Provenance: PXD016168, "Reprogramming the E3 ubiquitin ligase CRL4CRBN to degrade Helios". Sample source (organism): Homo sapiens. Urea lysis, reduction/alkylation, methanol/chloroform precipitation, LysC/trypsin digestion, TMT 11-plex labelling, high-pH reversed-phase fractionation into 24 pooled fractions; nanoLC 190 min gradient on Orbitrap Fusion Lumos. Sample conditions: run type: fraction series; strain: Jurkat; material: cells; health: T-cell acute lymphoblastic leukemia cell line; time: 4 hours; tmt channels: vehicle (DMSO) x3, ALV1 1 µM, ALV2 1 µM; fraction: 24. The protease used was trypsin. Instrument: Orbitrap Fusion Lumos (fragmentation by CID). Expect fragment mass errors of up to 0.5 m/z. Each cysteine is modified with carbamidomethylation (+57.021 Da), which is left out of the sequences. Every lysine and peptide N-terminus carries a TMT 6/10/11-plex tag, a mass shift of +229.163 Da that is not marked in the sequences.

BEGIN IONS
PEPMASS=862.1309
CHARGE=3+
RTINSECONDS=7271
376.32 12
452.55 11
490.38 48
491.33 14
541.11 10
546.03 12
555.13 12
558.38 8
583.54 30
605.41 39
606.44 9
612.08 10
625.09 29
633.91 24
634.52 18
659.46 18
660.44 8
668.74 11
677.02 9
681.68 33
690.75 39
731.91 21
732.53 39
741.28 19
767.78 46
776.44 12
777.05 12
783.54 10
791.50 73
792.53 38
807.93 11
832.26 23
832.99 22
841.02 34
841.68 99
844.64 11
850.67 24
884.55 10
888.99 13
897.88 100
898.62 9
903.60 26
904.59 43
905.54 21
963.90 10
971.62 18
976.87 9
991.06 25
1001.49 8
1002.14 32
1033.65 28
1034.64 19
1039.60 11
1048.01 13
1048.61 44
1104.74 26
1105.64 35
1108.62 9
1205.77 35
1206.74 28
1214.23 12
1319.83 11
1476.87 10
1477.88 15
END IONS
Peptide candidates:
- SIQTPQSHGTLTAELWDNK, confident
Modifications: only the fixed ones
Formula: C108[13C]8H184N28[15N]2O36
Intensity explained: 57%
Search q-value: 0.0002
Protein match: Protein PRRC2C (PRRC2C, Q9Y520)
Protein positions: 1977-1995
Species: Homo sapiens
Observed mass: 2583.371 Da
Residues whose order the peaks leave open: S1-Q3, P5-Q6
Peak annotations:
* 376.32 = y1
* 490.38 = y2
* 491.33 = y2+i
* 555.13 = b8²⁺
* 558.38 = b3
* 583.54 = b9²⁺
* 605.41 = y3
* 606.44 = y3+i
* 625.09 = b10-H2O²⁺
* 633.91 = b10²⁺
* 659.46 = b4
* 660.44 = b4+i
* 681.68 = b11-H2O²⁺
* 690.75 = b11²⁺
* 741.28 = b12²⁺
* 776.44 = b13²⁺
* 791.50 = y4
* 792.53 = y4+i
* 841.02 = b14²⁺
* 884.55 = b6
* 897.88 = b15²⁺
* 904.59 = y5
* 905.54 = y5+i
* 963.90 = y15²⁺
* 971.62 = b7
* 1033.65 = y6
* 1034.64 = y6+i
* 1048.01 = b17²⁺
* 1104.74 = y7
* 1108.62 = b8
* 1205.77 = y8
* 1206.74 = y8+i
* 1476.87 = y11